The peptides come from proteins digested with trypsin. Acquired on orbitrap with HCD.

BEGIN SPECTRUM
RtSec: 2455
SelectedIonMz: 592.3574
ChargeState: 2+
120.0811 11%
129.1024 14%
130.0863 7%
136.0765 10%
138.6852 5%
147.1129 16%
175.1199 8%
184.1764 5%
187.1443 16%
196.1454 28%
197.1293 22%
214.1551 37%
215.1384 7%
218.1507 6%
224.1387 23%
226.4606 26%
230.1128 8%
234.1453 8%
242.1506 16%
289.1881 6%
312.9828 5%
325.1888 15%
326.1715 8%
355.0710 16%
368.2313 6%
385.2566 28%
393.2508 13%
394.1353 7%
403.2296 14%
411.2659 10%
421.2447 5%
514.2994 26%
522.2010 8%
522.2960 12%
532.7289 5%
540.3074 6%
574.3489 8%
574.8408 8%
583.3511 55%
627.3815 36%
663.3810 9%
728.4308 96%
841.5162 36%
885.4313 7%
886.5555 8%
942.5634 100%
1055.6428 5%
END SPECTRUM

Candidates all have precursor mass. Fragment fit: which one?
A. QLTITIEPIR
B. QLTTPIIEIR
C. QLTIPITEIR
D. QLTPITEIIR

Choice A, QLTITIEPIR. Matched b and y ion counts: 9 for A, 5 for B, 6 for C and 5 for D.

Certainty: 99%
Fragment matches:
175.1199: y1+
187.1443: internal-LT-CO
197.1293: internal-LT-H2O
214.1551: a2+
215.1384: internal-LT
224.1387: b2-H2O+
242.1506: b2+
325.1888: b3-H2O+
326.1715: b3-NH3+
368.2313: y3-NH3+
385.2566: y3+
514.2994: y4+
540.3074: b5-NH3+
583.3511: precursor-H2O++
627.3815: y5+
728.4308: y6+
841.5162: y7+
942.5634: y8+
1055.6428: y9+